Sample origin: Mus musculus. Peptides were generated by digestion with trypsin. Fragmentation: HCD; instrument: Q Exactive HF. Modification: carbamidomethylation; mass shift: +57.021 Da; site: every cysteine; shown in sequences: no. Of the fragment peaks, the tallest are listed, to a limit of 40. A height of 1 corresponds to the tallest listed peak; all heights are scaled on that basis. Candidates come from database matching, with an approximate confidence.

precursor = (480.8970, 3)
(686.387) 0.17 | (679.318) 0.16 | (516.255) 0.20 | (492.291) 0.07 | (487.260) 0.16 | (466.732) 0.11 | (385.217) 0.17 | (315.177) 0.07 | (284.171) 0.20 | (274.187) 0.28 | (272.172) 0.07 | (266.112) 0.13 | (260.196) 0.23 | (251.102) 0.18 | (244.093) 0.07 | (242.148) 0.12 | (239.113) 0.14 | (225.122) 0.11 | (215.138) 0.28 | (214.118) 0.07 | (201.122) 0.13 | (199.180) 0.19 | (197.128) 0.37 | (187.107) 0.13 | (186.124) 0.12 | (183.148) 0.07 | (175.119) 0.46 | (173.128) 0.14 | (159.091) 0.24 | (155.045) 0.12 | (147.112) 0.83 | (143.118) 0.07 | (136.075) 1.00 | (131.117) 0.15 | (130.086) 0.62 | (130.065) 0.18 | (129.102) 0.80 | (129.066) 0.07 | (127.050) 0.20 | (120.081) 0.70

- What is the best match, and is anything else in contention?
  ELLQDYYMTHK (prob. 99%)

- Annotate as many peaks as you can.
  129.10 is y1-H2O, 130.09 is y1-NH3, 136.08 is imm Y, 147.11 is y1, 215.14 is a2, 225.12 is b2-H2O, 284.17 is y2, 385.22 is y3, 516.26 is y4, 679.32 is y5

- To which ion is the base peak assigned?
  The peak at m/z 136.075 belongs to imm Y, i.e. the immonium ion of tyrosine.

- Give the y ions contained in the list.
  y1, y2, y3, y4 and y5.